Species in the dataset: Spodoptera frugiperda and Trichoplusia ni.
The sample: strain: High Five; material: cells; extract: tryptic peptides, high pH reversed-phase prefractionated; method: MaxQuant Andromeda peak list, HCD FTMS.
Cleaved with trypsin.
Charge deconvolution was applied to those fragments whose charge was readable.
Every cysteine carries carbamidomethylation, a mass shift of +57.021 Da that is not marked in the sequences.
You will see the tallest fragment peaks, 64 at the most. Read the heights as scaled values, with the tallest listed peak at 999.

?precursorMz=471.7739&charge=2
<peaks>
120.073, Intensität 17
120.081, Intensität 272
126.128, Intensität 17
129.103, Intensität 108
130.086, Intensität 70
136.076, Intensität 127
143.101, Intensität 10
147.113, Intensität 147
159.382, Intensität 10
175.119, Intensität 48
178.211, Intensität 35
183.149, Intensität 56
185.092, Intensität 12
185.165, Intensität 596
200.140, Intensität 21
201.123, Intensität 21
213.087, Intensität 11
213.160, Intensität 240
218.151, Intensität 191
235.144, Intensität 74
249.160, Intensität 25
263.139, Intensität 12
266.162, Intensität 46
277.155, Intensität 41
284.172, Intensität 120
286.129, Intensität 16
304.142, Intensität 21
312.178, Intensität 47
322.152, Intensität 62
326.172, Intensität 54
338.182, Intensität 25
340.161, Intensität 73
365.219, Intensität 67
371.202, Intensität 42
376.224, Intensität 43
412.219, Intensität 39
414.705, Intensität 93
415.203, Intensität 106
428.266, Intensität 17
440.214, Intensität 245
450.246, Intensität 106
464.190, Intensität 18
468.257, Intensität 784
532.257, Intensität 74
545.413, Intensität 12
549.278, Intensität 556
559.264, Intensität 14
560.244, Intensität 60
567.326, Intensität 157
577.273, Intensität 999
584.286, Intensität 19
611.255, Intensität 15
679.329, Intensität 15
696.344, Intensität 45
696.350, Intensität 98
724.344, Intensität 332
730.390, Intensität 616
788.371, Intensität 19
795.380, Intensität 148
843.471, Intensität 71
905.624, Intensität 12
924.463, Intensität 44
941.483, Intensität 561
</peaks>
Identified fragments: 129.10 (y1-H2O); 130.09 (y1-NH3); 136.08 (imm Y); 147.11 (y1); 185.17 (a2); 213.16 (b2); 266.16 (y2-H2O); 284.17 (y2); 304.14 (internal PSH-H2O); 322.15 (internal PSH); 371.20 (y3); 376.22 (b3); 450.25 (y4-H2O); 468.26 (y4); 567.33 (y5); 730.39 (y6); 843.47 (y7)
Call: VIYVPSHK 0.99
Modified residues: none
Molecular formula: C45H71N11O11
Theoretical neutral mass: 941.5335 Da
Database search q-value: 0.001
Source protein: RNA helicase (LOC113499171, A0A7E5W479)
Location: 83-90
Taxon: Trichoplusia ni
Order not fixed by the main ion series: none